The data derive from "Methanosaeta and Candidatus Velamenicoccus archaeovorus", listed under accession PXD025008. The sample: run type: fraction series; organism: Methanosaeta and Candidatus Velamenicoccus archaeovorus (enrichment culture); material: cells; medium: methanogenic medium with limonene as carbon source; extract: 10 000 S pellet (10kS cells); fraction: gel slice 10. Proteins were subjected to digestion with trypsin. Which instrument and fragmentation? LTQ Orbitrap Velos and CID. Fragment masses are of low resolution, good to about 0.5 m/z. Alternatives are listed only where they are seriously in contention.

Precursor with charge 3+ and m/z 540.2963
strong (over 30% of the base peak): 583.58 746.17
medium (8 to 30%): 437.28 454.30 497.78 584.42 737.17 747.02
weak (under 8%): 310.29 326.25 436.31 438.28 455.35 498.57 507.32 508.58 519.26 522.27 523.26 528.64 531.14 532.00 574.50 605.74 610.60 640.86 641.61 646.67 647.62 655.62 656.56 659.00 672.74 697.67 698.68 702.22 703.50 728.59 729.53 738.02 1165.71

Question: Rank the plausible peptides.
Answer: KPIDPWGRPYVYK, secure, 99%

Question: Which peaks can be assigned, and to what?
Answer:
436.31	b4-H2O
437.28	b4-NH3 or b11³⁺
454.30	b4
455.35	b4 13C
497.78	y12³⁺
523.26	a5
583.58	y9²⁺
640.86	y10²⁺
655.62	b11²⁺
697.67	y11²⁺
746.17	y12²⁺
1165.71	y9

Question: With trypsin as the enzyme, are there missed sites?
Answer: No missed sites.

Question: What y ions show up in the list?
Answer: y9, y10, y11 and y12.

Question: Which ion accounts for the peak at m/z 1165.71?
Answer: m/z 1165.71 corresponds to y9, i.e. the last 9 residues (PWGRPYVYK), charge 1+.